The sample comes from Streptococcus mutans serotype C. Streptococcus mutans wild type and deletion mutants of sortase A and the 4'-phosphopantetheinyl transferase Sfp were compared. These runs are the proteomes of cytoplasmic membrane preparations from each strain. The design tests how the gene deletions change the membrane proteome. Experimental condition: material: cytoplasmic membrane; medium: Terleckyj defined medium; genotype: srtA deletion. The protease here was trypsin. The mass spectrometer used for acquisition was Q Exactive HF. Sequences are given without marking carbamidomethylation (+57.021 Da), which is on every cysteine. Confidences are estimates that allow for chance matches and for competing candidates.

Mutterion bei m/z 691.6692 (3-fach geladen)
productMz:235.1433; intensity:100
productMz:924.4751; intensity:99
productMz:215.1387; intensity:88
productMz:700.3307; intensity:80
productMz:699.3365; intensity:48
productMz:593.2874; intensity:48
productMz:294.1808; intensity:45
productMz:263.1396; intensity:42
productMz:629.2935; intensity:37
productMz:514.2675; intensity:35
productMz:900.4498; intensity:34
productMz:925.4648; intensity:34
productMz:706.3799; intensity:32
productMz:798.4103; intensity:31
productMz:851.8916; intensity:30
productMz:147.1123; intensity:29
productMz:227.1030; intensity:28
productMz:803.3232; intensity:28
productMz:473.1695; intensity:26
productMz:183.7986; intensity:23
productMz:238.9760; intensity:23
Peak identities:
  215.1387 a2
  700.3307 y6
  294.1808 y2
  629.2935 y5
  514.2675 y4
  900.4498 y8
  851.8916 y15²⁺
  147.1123 y1
  227.1030 int(PE)
  473.1695 int(PEMD)
Leading candidate: EIKPEMDSDKTVAN(+0.98)GYFK (0.90)
Chemical formula: C91H141N21O32S
Calculated monoisotopic mass: 2071.9772 Da
Bond coverage: 7 of 17
Protein: Zinc ABC transporter substrate-binding protein AdcA (IGS65_001820, A0AAX1K462)
Taxon: Streptococcus mutans
Neutral mass: 2071.986 Da